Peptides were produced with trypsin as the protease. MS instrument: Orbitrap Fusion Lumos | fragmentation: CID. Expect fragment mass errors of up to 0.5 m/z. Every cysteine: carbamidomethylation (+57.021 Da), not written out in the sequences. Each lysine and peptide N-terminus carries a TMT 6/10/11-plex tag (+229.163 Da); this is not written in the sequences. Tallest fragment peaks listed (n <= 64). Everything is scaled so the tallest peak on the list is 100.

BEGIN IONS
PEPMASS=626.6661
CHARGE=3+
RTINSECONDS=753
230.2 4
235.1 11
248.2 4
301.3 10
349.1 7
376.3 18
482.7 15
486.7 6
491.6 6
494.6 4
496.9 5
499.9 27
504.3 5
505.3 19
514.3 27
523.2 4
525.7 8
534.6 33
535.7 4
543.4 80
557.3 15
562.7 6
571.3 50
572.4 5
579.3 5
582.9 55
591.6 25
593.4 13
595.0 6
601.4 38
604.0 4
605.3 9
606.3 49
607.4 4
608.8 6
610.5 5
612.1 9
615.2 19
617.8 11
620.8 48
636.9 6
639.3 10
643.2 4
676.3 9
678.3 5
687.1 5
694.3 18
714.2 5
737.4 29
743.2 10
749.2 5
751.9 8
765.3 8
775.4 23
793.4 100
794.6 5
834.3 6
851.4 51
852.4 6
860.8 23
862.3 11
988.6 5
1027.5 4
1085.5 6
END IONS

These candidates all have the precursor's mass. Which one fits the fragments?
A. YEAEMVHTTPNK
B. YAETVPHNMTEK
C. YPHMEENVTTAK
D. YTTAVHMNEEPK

B, which is YAETVPHNMTEK. Matched b and y ions by option: 6 for A, 20 for B, 5 for C and 10 for D.

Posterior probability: 99%
Ions assigned: 793.4 is b5; 543.4 is y7(2+); 851.4 is y5; 571.3 is b8(2+); 606.3 is y3; 620.8 is p-18(3+); 737.4 is y4; 514.3 is b7(2+); 775.4 is b5-18; 505.3 is y2; 376.3 is y1; 694.3 is b4; 676.3 is b4-18; 751.9 is b11(2+); 636.9 is b9(2+); 1085.5 is y7; 852.4 is y5 isotope; 988.6 is y6; 678.3 is b10-18(2+); 607.4 is y3 isotope; 643.2 is y9(2+); 1027.5 is b7